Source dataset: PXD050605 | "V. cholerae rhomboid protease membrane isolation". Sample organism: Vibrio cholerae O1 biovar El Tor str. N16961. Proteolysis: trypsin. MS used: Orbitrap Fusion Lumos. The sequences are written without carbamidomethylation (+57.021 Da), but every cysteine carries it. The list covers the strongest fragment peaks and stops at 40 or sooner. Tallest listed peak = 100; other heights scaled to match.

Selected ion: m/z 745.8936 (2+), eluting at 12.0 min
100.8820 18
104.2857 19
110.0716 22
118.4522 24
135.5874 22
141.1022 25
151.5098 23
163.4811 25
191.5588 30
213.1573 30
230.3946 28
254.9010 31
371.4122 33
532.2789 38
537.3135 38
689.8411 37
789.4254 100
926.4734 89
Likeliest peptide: IVSQHHGAVSVSNR - 90%
Mass error: -1.6 ppm; Cleavages seen: 4 of 13; Source protein: Sensor histidine kinase EnvZ (VC_2713, Q9KNL9); Organism: Vibrio cholerae; Neutral mass: 1489.773 Da; Stretches of unproven order: I1-V2, S3-Q4, G7-R14
Labelled peaks: 110.0716 = imm(H); 213.1573 = b2; 532.2789 = y10^2; 789.4254 = y8; 926.4734 = y9